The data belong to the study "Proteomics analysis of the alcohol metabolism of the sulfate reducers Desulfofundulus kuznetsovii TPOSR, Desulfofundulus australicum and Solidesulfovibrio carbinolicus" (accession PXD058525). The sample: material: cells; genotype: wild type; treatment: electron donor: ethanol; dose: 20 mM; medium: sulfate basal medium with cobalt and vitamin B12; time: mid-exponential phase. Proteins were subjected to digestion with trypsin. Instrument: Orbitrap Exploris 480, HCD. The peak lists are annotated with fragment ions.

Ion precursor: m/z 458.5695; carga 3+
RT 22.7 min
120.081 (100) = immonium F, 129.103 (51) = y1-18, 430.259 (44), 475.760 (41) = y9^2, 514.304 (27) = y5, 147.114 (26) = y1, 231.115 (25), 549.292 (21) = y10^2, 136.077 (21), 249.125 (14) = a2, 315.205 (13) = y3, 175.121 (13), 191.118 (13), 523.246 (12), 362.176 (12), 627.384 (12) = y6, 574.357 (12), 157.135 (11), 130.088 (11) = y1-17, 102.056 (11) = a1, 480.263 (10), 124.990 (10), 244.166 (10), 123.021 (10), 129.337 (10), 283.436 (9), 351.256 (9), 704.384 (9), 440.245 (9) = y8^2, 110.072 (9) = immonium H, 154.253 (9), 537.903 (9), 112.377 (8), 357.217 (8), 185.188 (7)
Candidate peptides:
- EFFADHLQAPAK - confident, 99%
Mods: none
Molecular formula: C64H92N16O18
Calculated monoisotopic mass: 1372.6776 Da
Error: +6.6 ppm
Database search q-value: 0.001